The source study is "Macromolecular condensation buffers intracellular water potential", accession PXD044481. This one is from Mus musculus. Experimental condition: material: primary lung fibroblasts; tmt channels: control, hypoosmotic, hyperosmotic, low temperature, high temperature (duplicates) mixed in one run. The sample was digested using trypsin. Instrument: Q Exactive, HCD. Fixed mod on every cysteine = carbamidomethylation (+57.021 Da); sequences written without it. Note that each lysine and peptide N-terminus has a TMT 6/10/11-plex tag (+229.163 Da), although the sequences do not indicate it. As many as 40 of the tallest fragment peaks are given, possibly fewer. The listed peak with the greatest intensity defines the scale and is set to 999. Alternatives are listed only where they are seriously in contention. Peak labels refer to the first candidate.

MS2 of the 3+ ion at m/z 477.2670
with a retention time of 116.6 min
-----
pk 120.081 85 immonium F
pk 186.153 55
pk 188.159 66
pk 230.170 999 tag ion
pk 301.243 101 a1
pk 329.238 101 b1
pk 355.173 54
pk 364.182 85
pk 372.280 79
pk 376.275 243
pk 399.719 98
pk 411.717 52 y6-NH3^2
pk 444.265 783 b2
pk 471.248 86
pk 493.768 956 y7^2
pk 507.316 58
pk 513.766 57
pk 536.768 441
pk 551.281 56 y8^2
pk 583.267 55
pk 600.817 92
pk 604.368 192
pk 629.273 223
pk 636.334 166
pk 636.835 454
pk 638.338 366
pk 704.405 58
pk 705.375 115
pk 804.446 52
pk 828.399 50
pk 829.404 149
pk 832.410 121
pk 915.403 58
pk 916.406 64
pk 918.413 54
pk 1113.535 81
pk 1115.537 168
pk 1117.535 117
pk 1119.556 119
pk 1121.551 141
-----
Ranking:
* VDFTFYPRR | 50%